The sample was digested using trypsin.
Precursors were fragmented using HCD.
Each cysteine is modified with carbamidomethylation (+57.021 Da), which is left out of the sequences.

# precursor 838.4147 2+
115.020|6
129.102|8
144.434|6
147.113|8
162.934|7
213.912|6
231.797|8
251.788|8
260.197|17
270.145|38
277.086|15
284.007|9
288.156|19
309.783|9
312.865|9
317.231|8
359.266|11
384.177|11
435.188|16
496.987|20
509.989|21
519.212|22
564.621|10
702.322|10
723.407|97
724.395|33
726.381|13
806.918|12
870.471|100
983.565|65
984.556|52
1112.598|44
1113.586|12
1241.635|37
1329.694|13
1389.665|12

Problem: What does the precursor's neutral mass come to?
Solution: 1674.815 Da, calculated as (m/z − 1.00728) × 2.

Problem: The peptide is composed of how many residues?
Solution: It contains 15 residues.

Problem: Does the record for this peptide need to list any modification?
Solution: Yes, it bears oxidation on M4.

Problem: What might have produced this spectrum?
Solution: SSLM(ox)EELFGSGYVLK
Assignment confidence: confident

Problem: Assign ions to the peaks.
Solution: 870.471 y8; 723.407 y7; 983.565 y9; 1112.598 y10; 270.145 b3-H2O; 1241.635 y11; 519.212 int LM(ox)EE; 288.156 b3; 260.197 y2; 435.188 b4; 277.086 int M(ox)E; 359.266 y3; 147.113 y1; 129.102 y1-H2O

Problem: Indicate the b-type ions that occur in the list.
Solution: b3 and b4.

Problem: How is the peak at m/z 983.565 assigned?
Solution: The peak at m/z 983.565 is assigned to y9, which represents the last 9 residues (LFGSGYVLK), charge 1+.

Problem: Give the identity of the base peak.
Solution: m/z 870.471 is y8: the last 8 residues (FGSGYVLK), charge 1+.